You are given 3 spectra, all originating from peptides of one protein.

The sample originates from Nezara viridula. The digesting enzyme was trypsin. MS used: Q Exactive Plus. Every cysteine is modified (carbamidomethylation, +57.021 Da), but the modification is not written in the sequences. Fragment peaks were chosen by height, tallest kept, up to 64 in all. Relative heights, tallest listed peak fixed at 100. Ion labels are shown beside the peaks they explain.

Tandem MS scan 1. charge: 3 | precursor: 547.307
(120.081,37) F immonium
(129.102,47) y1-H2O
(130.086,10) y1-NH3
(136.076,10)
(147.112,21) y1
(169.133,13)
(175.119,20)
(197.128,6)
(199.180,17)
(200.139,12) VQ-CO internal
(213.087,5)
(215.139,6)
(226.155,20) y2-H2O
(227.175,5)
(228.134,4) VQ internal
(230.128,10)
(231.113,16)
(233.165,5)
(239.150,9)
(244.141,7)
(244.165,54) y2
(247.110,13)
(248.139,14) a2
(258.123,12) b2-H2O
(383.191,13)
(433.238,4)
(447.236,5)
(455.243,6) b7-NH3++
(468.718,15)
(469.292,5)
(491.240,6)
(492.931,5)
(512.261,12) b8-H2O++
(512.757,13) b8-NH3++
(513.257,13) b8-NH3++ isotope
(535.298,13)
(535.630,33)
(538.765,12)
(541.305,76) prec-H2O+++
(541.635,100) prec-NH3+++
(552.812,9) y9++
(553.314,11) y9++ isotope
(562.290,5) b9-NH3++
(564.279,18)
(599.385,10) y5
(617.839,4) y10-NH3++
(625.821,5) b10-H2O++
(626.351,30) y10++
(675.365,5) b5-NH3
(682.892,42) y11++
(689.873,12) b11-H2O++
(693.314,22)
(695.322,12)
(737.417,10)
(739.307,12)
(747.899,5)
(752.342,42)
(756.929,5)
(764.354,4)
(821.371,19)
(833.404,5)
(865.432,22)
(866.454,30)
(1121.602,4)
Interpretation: QFLFRPHDVQKPK
Probability: 99%

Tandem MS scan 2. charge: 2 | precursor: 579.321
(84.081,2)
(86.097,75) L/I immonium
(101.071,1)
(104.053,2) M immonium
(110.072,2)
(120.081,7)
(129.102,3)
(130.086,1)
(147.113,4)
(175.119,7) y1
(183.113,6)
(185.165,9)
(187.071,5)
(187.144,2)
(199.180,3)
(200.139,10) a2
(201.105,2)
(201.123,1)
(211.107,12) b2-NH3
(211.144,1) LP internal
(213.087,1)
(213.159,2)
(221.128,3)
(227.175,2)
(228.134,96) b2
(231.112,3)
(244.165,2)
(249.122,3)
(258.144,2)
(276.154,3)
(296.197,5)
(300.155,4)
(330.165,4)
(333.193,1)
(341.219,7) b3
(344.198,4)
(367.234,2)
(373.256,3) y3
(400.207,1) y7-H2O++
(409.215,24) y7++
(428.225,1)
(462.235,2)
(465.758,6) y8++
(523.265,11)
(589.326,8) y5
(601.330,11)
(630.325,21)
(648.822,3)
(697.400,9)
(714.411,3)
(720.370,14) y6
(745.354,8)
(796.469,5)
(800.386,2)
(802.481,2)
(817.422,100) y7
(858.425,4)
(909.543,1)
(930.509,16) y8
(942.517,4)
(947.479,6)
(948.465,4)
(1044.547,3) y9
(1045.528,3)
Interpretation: LNLPMSEVVR
Probability: 99%

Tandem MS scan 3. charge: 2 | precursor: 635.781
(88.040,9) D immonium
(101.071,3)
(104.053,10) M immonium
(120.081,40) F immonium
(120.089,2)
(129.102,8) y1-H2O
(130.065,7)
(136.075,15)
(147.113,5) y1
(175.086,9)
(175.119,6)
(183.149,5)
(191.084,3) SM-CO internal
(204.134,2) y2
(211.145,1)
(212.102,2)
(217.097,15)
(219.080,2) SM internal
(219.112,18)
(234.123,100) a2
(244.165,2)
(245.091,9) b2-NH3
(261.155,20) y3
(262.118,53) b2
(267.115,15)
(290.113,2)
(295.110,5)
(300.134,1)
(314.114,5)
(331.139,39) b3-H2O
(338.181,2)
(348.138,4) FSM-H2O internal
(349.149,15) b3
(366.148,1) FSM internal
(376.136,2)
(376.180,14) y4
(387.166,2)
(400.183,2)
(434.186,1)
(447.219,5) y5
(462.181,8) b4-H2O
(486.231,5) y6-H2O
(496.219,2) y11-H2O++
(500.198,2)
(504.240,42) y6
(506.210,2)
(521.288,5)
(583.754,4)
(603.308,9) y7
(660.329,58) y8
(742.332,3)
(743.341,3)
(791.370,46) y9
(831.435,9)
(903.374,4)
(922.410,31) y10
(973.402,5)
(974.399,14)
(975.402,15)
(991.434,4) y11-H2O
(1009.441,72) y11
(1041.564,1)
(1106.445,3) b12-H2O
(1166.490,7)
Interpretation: NFSMMGVGADGGK
Probability: 99%

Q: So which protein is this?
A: E1 ubiquitin-activating enzyme (NEZAVI_LOCUS12455, A0A9P0MUI2).

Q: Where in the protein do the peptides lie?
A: NFSMMGVGADGGK (481-493), QFLFRPHDVQKPK (510-522), LNLPMSEVVR (1000-1009).

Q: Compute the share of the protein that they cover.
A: Residues covered: 36; residues in the protein: 1047; coverage: 3%.